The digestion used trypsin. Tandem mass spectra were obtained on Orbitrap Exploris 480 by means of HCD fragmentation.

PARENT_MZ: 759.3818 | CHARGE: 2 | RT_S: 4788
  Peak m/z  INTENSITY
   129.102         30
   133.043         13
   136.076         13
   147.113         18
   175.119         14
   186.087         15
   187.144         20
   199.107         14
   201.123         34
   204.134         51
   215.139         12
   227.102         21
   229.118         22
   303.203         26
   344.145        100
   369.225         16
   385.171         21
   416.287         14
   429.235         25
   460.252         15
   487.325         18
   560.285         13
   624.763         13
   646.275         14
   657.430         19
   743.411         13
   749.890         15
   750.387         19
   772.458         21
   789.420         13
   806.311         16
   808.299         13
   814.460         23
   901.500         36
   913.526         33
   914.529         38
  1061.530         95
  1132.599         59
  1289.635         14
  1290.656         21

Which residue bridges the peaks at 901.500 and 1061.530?
A gap of 160.030 fits cysteine (C) with carbamidomethylation, residue mass 160.031.

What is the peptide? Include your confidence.
- LDDIC[+57.0215]EDGIALVGK - near certain

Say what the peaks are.
344.145,b3
1061.530,y10
204.134,y2
901.500,y9
201.123,a2
129.102,y1-18
303.203,y3
229.118,b2
772.458,y8
657.430,y7
147.113,y1
487.325,y5
416.287,y4
1289.635,y12
133.043,immonium C(cam)

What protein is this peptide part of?
Probable transaldolase (tal, A0A139L0E0, Bacteroides intestinalis), residues 137 to 150; the same sequence is also encoded elsewhere (other genes: 1).

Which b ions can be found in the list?
b2 and b3.

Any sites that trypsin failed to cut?
No, none.